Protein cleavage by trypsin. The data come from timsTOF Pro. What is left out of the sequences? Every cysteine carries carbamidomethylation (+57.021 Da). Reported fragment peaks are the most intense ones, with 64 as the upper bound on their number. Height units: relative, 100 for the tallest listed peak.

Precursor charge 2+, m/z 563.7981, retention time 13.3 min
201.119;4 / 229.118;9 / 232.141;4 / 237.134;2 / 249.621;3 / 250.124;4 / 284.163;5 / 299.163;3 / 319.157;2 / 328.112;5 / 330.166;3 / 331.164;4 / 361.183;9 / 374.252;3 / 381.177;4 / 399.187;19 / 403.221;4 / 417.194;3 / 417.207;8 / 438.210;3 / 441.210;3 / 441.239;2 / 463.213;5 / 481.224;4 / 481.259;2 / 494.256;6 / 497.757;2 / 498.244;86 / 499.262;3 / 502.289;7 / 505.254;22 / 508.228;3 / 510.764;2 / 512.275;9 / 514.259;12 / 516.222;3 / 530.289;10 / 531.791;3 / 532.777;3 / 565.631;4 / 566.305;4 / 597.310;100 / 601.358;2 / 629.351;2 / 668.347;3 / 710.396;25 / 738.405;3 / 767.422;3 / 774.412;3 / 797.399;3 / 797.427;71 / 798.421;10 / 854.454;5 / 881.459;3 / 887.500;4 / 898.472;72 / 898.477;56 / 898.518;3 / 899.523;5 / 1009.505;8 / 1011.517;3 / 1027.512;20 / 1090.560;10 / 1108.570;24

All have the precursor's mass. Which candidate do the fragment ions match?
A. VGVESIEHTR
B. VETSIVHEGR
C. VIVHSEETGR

Option B.

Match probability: 0.99
Peak labels: y5+ = 597.31; y4+ = 498.24; y8+ = 898.47; y7+ = 797.43; y6+ = 710.40; y9-H2O++ = 505.25; y9+ = 1027.51; b4-H2O+ = 399.19; y9++ = 514.26; b5+ = 530.29; b2+ = 229.12; y3+ = 361.18; b5-H2O+ = 512.28; y9-H2O+ = 1009.51; a5+ = 502.29; y2+ = 232.14; y5++ = 299.16; b4+ = 417.19; b3+ = 330.17; b6+ = 629.35; a6+ = 601.36; internal-VH = 237.13